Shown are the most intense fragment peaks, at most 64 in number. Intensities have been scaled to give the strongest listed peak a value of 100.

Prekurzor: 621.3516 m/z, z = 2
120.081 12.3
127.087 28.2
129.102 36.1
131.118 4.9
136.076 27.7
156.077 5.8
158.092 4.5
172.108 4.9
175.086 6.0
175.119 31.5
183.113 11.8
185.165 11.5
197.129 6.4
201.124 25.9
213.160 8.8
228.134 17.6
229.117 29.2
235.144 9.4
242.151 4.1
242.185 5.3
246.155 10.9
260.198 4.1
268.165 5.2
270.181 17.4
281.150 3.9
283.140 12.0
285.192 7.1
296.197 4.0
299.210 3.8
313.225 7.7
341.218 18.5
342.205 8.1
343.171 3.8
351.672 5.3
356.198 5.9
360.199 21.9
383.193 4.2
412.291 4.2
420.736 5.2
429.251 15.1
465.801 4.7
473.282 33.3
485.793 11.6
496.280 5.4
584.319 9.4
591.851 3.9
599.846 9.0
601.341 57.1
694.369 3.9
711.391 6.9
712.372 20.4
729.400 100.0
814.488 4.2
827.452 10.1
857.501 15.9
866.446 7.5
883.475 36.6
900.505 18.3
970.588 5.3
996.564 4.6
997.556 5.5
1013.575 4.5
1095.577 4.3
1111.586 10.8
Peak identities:
y(1)+ +R 175.119
y(2)+ +A 246.155
y(3)+ +N 360.199
y(4)+ +L 473.282
y(5)+ +Q 601.341
y(6)+ +Q 729.400
y(7)+ +K[+43.0058] 900.505
y(8)+ +I 1013.575
b(2)+ +LD 229.117
b(3)+ +I 342.205
b(8)+ 996.564
y(1)-NH3+ 158.092
y(3)-NH3+ 343.171
y(5)-NH3+ 584.319
y(6)-NH3+ 712.372
y(7)-NH3+ 883.475
y(9)-NH3+ 1111.586
b(4)-NH3+ 496.280
a(2)+ 201.124
internal LN 228.134
internal QL 242.151
internal IK[+43.0058] 285.192
Assignment: LDIK[+43.0058]QQLNAR
Confidence: 90%
PTMs: carbamylation on K4
Formula: C52H92N18O17
Calculated mass: 1240.6888 Da
Mass error: -0.1 ppm
Backbone bonds with an ion: 8 of 9
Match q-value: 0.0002
Organism: Salpingoeca rosetta
Observed mass: 1240.689 Da

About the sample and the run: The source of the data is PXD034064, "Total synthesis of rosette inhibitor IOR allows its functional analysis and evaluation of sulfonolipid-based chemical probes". The digestion used trypsin.